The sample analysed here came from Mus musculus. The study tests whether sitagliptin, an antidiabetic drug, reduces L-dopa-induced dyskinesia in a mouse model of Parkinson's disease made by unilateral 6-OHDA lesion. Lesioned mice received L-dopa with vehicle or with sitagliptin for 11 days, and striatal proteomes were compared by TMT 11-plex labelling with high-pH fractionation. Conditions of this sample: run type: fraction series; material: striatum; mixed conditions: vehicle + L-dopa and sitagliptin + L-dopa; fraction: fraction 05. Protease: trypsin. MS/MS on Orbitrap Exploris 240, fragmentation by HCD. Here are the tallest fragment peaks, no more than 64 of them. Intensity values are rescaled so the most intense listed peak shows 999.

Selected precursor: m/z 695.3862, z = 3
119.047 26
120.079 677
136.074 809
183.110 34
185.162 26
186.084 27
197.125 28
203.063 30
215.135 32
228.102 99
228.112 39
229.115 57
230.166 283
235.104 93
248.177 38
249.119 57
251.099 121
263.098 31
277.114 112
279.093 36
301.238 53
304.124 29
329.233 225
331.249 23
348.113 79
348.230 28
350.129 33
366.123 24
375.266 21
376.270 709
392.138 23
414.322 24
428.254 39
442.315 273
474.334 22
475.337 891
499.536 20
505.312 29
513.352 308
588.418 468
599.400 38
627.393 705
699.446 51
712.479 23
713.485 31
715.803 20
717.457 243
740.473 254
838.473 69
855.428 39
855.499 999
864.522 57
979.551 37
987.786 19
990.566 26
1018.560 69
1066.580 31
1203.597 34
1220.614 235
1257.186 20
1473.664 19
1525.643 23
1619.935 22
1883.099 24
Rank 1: [TMT6plex]-VIANLDYSDFQ[Deamidated]IVK[TMT6plex]
Match confidence: 99%
Alternatives: none close
Error: -11.5 ppm
Share of listed intensity explained: 92%
Bonds covered: 13 of 13
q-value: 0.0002
From protein: Acylphosphatase-1 (Acyp1, P56376)
Residues: 86-99
Species: Mus musculus
Measured neutral mass: 2083.137 Da
Identified fragments:
855.499	b6
475.337	y2
136.074	Imm-Y
376.270	y1
627.393	b4
120.079	Imm-F
588.418	y3
513.352	b3
230.166	whole tag
442.315	b2
740.473	b5
717.457	y4
1220.614	b9
329.233	b1
251.099	internal YS
277.114	internal FQ[Deamidated]
235.104	internal DF-CO
348.113	internal DYS-H2O
1018.560	b7
838.473	b6-NH3
864.522	y5
249.119	internal FQ[Deamidated]-CO
229.115	internal LD
301.238	a1
699.446	y4-H2O
599.400	a4
979.551	y6
279.093	internal DY
1203.597	b9-NH3
350.129	internal SDF
263.098	internal DF
1066.580	y7
203.063	internal SD
186.084	internal AN
990.566	a7
414.322	a2
366.123	internal DYS
712.479	a5
392.138	internal DFQ[Deamidated]